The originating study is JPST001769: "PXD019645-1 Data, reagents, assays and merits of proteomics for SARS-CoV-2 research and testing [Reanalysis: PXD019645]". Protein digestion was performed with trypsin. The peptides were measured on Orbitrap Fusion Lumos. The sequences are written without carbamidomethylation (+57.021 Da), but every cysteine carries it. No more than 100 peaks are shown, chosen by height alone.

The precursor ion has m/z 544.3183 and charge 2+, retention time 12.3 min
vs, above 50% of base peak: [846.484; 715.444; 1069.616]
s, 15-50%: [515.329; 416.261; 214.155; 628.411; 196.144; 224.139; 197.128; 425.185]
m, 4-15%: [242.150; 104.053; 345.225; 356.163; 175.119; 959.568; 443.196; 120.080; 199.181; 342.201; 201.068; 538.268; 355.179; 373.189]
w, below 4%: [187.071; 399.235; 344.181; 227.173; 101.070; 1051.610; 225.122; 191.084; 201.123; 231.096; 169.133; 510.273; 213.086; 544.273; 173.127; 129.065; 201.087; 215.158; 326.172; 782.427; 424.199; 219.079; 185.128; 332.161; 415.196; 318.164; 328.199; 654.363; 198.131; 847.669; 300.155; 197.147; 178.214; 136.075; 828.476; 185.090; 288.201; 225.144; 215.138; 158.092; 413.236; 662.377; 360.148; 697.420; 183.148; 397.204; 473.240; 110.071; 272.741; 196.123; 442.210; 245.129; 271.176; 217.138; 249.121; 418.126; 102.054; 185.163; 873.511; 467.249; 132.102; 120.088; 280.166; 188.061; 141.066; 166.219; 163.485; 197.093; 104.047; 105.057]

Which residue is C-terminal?
Arginine, i.e. R.

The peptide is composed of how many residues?
Number of residues: 10.

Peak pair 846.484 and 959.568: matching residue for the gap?
The match is leucine or isoleucine (L/I): gap 113.084, residue mass 113.084.

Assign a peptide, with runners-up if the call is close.
QLMSLVAGLR
Posterior probability: 99%

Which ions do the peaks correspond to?
846.484 -> y8 | 715.444 -> y7 | 515.329 -> y5 | 416.261 -> y4 | 214.155 -> a2 | 628.411 -> y6 | 224.139 -> b2-18 | 242.150 -> b2 | 104.053 -> Imm-M | 345.225 -> y3 | 356.163 -> b3-17 | 175.119 -> y1 | 959.568 -> y9 | 443.196 -> b4-17 | 201.068 -> int MS-18 | 355.179 -> b3-18 | 373.189 -> b3 | 399.235 -> y4-17 | 101.070 -> a1 | 225.122 -> b2-17 | 191.084 -> int MS-28 | 201.123 -> int SL | 173.127 -> int SL-28 | 129.065 -> int AG | 215.158 -> a2 13C | 782.427 -> b8-18 | 219.079 -> int MS | 332.161 -> int LMS | 328.199 -> y3-17 | 654.363 -> b6-18 | 828.476 -> y8-18 | 288.201 -> y2 | 225.144 -> b2-18 13C | 158.092 -> y1-17 | 442.210 -> b4-18 | 245.129 -> int LM | 271.176 -> y2-17 | 217.138 -> int LM-28 | 105.057 -> Imm-M 13C

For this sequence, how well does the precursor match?
The error is +0.1 ppm relative to the theoretical m/z of 544.3183.

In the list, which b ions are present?
b2 and b3.

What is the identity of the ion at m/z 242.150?
Assignment for m/z 242.150: b2, i.e. the first 2 residues (QL), charge 1+.

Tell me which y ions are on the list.
y1, y2, y3, y4, y5, y6, y7, y8 and y9.